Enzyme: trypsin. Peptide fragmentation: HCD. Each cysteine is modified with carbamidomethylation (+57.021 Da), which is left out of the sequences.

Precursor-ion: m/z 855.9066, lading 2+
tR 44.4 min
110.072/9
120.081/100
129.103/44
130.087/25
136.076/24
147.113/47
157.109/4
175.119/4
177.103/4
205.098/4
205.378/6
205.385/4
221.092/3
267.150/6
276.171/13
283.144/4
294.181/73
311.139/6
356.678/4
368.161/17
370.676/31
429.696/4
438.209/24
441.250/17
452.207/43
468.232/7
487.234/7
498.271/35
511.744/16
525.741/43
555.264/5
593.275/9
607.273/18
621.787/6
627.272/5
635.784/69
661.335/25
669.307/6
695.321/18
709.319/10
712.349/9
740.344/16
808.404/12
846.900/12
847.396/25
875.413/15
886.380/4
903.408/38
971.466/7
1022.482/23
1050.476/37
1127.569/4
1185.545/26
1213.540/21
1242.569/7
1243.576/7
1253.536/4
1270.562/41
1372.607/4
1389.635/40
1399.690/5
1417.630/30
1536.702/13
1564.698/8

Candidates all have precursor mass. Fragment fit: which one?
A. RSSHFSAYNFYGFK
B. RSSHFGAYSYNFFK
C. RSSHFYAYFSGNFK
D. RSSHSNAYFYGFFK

Best fit: D

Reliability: firm
Fragment ions:
120.081	F immonium
294.181	y2
635.784	b11^2
147.113	y1
129.103	y1-H2O
452.207	b8^2
525.741	b9^2
1270.562	b11
1389.635	a12
903.408	b8
1050.476	b9
498.271	y4
370.676	b7^2
1417.630	b12
1185.545	a10
130.087	y1-NH3
661.335	y5
847.396	p-NH3^2
136.076	Y immonium
1022.482	a9
1213.540	b10
607.273	b10^2
368.161	int(FYG)
441.250	y3
740.344	b7
875.413	a8
1536.702	y13-H2O
276.171	y2-H2O
846.900	p-H2O^2
808.404	y6
709.319	b12^2
110.072	H immonium
712.349	a7
1564.698	b13
468.232	b4
1243.576	y10
1242.569	a11
971.466	y7
669.307	b6
311.139	int(YF)
627.272	b11-NH3^2
555.264	b5
1253.536	b11-NH3
283.144	int(YF-CO)
205.098	int(GF)
886.380	b8-NH3
177.103	int(GF-CO)
221.092	int(YG)